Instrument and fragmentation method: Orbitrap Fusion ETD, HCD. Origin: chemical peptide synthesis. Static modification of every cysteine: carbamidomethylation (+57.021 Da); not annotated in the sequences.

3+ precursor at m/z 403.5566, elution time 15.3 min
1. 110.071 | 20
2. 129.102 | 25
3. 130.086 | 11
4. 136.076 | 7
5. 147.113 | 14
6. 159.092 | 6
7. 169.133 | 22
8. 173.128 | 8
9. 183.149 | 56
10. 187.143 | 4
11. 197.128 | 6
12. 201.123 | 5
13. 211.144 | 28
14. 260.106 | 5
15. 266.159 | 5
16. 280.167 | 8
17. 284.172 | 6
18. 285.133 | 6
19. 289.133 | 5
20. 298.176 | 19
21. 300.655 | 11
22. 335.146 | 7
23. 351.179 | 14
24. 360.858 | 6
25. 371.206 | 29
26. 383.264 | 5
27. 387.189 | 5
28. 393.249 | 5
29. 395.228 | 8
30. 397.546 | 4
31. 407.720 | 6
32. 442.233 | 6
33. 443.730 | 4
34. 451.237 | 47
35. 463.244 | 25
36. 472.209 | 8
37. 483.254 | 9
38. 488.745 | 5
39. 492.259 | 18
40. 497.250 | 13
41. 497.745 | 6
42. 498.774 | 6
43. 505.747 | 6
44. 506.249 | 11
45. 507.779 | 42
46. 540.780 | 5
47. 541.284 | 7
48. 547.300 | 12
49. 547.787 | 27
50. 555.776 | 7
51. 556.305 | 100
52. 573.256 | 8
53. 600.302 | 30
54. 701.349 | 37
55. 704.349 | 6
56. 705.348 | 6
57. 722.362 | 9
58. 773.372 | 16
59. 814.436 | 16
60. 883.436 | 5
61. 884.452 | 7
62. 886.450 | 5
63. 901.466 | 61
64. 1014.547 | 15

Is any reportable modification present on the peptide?
No modifications to list.

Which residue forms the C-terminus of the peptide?
K (lysine).

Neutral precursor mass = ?
1207.648 Da, the result of (m/z minus 1.00728) times 3.

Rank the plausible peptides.
PPLSITHCRK
Match confidence: very strong, 99%

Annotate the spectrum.
m/z 110.071: immonium H
m/z 129.102: y1-H2O
m/z 130.086: y1-NH3
m/z 147.113: y1
m/z 173.128: int LS-CO
m/z 183.149: int PL-CO
m/z 201.123: int LS
m/z 211.144: int PL
m/z 280.167: int PLS-H2O
m/z 298.176: int PLS
m/z 300.655: y4^2+
m/z 351.179: y5^2+
m/z 371.206: y9^3+
m/z 395.228: b4
m/z 407.720: y6^2+
m/z 442.233: y7-H2O^2+
m/z 451.237: y7^2+
m/z 463.244: y3
m/z 498.774: y8-H2O^2+
m/z 507.779: y8^2+
m/z 547.300: y9-H2O^2+
m/z 547.787: y9-NH3^2+
m/z 556.305: y9^2+
m/z 600.302: y4
m/z 701.349: y5
m/z 814.436: y6
m/z 901.466: y7
m/z 1014.547: y8